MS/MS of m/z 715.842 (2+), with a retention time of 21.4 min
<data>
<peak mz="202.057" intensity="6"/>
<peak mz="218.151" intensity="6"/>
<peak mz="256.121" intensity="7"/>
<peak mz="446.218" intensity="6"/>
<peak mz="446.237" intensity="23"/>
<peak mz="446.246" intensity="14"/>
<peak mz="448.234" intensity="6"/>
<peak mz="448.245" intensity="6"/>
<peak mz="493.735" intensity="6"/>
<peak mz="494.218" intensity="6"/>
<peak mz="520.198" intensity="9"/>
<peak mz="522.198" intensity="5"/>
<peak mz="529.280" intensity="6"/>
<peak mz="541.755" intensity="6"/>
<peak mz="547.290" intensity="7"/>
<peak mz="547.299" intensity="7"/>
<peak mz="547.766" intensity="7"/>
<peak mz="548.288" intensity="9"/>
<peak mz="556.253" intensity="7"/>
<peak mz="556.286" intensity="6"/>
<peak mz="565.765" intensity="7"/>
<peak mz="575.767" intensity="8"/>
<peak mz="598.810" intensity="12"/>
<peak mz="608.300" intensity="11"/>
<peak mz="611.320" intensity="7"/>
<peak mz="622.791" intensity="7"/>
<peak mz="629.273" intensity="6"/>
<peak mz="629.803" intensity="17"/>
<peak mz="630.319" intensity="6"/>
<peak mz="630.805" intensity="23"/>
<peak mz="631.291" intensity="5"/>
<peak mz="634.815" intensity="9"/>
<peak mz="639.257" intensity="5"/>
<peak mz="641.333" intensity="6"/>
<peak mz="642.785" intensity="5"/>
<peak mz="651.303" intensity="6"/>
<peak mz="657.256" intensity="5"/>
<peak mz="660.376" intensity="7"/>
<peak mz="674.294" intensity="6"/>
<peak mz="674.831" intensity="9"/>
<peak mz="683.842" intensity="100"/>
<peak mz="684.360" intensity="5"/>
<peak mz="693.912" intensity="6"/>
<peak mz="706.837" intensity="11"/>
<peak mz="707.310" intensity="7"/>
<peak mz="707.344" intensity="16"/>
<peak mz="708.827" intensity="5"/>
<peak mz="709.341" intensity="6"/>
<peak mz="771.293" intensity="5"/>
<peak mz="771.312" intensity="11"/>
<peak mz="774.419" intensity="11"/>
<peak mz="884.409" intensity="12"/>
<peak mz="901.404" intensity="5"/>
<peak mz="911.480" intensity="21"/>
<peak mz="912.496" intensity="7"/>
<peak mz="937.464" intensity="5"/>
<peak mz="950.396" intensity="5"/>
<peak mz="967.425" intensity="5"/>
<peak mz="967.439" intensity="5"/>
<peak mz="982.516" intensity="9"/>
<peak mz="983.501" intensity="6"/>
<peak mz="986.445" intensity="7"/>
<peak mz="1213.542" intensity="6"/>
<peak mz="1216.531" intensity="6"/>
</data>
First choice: TAM[Oxidation]EAHNITPMAK (99%)
Theoretical neutral mass: 1429.6694 Da; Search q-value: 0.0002; From protein: 3-ketoacyl-CoA thiolase (NEF87_001314, A0ABY6HRC0); Order not shown by the fragments: T1-A2
Ion assignments: 218.15 = y2; 446.25 = y4; 529.28 = y5-18; 541.76 = b10^2; 547.29 = y5; 547.77 = y10-17^2; 556.29 = y10^2; 629.27 = a6; 629.80 = y11^2; 639.26 = b6-18; 642.79 = b12^2; 657.26 = b6; 660.38 = y6; 683.84 = parent-64^2; 706.84 = parent-18^2; 707.31 = b7-64; 707.34 = parent-18^2 iso1; 771.31 = b7; 774.42 = y7; 884.41 = b8; 911.48 = y8; 967.43 = b9-18; 982.52 = y9; 1213.54 = b11

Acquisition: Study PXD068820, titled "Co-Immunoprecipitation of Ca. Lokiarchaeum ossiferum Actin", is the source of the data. Origin (species): Candidatus Lokiarchaeum ossiferum. The sample: material: formaldehyde-crosslinked cell lysate; treatment: anti-Lokiactin antibody pull-down; extract: immunoprecipitation, on-bead digest. Cleavage enzyme: trypsin. For these measurements the instrument was timsTOF HT.